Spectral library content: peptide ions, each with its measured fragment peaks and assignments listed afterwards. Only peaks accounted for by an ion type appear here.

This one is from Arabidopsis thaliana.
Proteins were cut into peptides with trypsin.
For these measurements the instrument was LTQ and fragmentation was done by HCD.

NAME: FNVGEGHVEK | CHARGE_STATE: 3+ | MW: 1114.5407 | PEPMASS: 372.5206
MZ  Relative intensity  label
102.055  9  imm(E)
110.072  22  imm(H)
120.081  100  imm(F)
129.102  50  y1-H2O
130.086  34  y1-NH3
147.113  77  y1
244.092  7  internal GEG
258.144  12  y2-H2O
262.118  8  b2
276.158  7  y2
375.226  6  y3
569.299  8  y5
755.363  14  y7
Conf.: 99%

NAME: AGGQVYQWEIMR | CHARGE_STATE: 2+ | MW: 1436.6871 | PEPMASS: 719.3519
MZ  Relative intensity  label
101.071  25  a2
129.065  19  b2
136.075  41  imm(Y)
159.091  12  imm(W)
175.118  41  y1
186.087  54  b3
243.108  28  internal GGQ
263.138  10  internal VY
285.156  10  internal GQV
286.149  9  a4
306.158  19  y2
314.145  52  b4
385.220  15  a5
396.184  12  b5-NH3
413.212  18  b5
419.242  20  y3
548.285  21  y4
734.363  42  y5
845.396  9  y6-NH3
862.422  41  y6
1025.484  100  y7
1124.550  38  y8
Conf.: 99%

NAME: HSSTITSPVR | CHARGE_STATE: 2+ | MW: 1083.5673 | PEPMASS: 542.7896
MZ  Relative intensity  label
110.071  100  imm(H)
112.087  5  imm(R-NH3)
158.092  8  y1-NH3
175.119  43  y1
197.103  8  a2
207.088  6  b2-H2O
225.098  43  b2
354.213  6  y3-NH3
526.264  9  b5
533.786  35  parent-H2O 2+
672.407  5  y6
773.450  8  y7
860.482  30  y8
947.514  34  y9
Conf.: 99%